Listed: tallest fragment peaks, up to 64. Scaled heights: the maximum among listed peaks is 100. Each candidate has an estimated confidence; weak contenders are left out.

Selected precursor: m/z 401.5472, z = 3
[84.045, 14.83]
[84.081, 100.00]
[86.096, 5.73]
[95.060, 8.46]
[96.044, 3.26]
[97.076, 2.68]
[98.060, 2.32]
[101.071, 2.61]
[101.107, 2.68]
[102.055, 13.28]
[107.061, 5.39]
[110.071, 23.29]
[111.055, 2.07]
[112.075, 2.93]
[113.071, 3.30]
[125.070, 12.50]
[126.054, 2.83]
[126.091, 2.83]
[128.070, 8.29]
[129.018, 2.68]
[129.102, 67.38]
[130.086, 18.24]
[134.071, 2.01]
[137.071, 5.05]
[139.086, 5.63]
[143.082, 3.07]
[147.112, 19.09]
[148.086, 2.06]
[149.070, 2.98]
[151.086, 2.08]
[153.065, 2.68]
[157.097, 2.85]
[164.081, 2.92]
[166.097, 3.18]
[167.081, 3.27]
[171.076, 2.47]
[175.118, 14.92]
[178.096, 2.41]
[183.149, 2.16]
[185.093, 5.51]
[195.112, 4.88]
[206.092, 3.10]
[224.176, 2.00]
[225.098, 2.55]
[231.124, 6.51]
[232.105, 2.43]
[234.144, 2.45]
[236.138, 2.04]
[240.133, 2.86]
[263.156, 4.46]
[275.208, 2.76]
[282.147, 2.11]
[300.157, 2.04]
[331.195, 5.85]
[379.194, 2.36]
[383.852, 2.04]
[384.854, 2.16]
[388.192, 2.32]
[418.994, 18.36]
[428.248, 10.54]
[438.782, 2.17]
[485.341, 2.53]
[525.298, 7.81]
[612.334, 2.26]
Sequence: KHSTHSPPPSK, confident
Calculated monoisotopic mass: 1201.6204 Da; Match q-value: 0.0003; From protein: Serine/threonine-protein kinase HRK1 (HRK1, Q08732); Observed mass: 1201.620 Da
Fragment ions:
84.081 Imm-K-17
101.107 a1
110.071 Imm-H
125.070 b2-17(2+)
129.102 y1-18
130.086 y1-17
147.112 y1
157.097 y3-18(2+)
234.144 y2
263.156 y5(2+)
331.195 y3
379.194 b7-18(2+)
388.192 b7(2+)
428.248 y4
525.298 y5
612.334 y6

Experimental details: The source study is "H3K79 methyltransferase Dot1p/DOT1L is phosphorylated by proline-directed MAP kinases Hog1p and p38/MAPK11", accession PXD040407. The sample was prepared from Saccharomyces cerevisiae. Experimental condition: material: purified Dot1p protein (gel band). Protease used: trypsin. Acquired on Q Exactive HF.